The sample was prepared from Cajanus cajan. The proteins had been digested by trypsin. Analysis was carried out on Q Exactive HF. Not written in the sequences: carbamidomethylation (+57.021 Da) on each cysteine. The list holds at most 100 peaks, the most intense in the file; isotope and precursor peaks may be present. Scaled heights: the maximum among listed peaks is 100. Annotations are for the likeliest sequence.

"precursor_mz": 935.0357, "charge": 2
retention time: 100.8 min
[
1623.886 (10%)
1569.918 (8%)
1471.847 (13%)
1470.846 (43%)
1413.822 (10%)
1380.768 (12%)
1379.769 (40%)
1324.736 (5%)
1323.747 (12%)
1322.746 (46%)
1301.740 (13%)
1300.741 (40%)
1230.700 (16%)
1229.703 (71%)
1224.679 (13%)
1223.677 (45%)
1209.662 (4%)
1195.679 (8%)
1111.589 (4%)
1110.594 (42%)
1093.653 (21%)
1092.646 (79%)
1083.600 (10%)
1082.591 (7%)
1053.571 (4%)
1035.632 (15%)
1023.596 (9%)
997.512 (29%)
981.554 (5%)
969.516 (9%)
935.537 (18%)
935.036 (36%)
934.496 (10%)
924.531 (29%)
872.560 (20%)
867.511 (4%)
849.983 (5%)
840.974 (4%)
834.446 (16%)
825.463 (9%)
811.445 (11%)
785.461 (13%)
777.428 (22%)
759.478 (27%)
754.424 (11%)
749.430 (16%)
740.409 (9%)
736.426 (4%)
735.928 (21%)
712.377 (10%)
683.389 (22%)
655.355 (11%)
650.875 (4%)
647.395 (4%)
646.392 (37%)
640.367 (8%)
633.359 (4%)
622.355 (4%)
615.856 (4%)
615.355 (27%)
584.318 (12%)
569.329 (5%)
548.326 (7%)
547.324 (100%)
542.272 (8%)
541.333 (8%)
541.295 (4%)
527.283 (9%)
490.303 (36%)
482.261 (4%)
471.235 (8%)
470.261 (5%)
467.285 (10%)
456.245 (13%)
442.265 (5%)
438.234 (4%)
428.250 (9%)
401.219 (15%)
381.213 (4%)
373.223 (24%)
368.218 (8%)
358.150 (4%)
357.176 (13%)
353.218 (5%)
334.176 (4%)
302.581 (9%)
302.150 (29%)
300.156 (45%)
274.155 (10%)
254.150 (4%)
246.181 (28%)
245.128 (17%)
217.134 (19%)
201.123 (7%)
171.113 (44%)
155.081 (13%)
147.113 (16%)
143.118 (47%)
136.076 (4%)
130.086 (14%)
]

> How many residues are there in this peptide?
The peptide has 18 residues.

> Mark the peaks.
| m/z | ion |
|---|---|
| 147.11 | y1 +K |
| 246.18 | y2 +V |
| 490.30 | y4 +PF |
| 547.32 | y5 +G |
| 646.39 | y6 +V |
| 759.48 | y7 +L |
| 872.56 | y8 +L |
| 1035.63 | y9 +Y |
| 1092.65 | y10 +G |
| 1229.70 | y11 +H |
| 615.36 | y11++ |
| 1300.74 | y12 +A |
| 650.88 | y12++ |
| 1413.82 | y13 +L |
| 1470.85 | y14 +G |
| 735.93 | y14++ |
| 1569.92 | y15 +V |
| 785.46 | y15++ |
| 849.98 | y16++ +E |
| 171.11 | b2 +GI |
| 300.16 | b3 +E |
| 456.25 | b5 +VG |
| 569.33 | b6 +L |
| 640.37 | b7 +A |
| 777.43 | b8 +H |
| 834.45 | b9 +G |
| 997.51 | b10 +Y |
| 1110.59 | b11 +L |
| 1223.68 | b12 +L |
| 1322.75 | b13 +V |
| 1379.77 | b14 +G |
| 1623.89 | b16 +PF |
| 130.09 | y1-NH3 |
| 840.97 | y16-H2O++ |
| 381.21 | b4-H2O |
| 438.23 | b5-H2O |
| 622.36 | b7-H2O |
| 143.12 | a2 |
| 428.25 | a5 |
| 541.33 | a6 |
| 749.43 | a8 |
| 969.52 | a10 |
| 1195.68 | a12 |
| 935.04 | precursor++ |
| 155.08 | int GP |
| 217.13 | int PF-CO |
| 245.13 | int PF |
| 254.15 | int VGP |
| 302.15 | int GPF |
| 334.18 | int GYL |
| 358.15 | int HGY |
| 401.22 | int VGPF |
| 471.24 | int HGYL |
| 136.08 | imm(Y) |
| 548.33 | y5 iso1 |
| 615.86 | y11++ iso1 |
| 647.40 | y6 iso1 |
| 736.43 | y14++ iso1 |
| 935.54 | precursor++ iso1 |
| 1093.65 | y10 iso1 |
| 1111.59 | b11 iso1 |
| 1224.68 | b12 iso1 |
| 1230.70 | y11 iso1 |
| 1301.74 | y12 iso1 |
| 1323.75 | b13 iso1 |
| 1380.77 | b14 iso1 |
| 1471.85 | y14 iso1 |

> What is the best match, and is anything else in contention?
GIEVGLAHGYLLVGPFVK - almost certain